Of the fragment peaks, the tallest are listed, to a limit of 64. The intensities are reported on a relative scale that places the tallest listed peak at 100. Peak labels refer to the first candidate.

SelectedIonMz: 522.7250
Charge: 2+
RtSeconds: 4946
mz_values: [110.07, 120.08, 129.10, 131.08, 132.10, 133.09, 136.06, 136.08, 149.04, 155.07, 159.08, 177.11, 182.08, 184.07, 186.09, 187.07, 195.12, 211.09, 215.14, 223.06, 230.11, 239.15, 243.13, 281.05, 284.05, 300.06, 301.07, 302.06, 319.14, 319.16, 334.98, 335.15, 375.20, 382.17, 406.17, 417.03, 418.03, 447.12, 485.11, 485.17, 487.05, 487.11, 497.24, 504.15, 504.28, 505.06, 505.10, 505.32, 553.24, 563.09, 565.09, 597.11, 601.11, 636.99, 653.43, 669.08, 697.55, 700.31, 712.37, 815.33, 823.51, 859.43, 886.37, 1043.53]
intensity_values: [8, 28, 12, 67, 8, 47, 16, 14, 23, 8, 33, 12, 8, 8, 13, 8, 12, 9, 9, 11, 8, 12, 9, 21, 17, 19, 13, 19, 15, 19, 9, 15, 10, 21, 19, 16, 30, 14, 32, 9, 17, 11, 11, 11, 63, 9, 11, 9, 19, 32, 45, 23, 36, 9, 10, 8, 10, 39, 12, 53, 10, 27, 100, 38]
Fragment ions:
m/z 886.37: y7+
m/z 131.08: a2+
m/z 815.33: y6+
m/z 700.31: y5+
m/z 159.08: b2+
m/z 120.08: imm F
m/z 553.24: y4+
m/z 406.17: y3+
m/z 319.14: y2+
m/z 136.08: imm Y
m/z 182.08: y1+
m/z 110.07: imm H
m/z 230.11: b3+
Proposed peptides:
- SAADFFSHY (confidence 0.99)
Molecular formula: C49H61N11O15 | Explained intensity: 32% | Cleavages seen: 7 of 8 | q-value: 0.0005 | Precursor neutral mass: 1043.435 Da

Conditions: Source species: Homo sapiens. Sample conditions: strain: CAMA-1; material: cell line; health: breast adenocarcinoma (HR+); treatment: abemaciclib. No protease was used to prepare these peptides. MS/MS acquired on LTQ FT.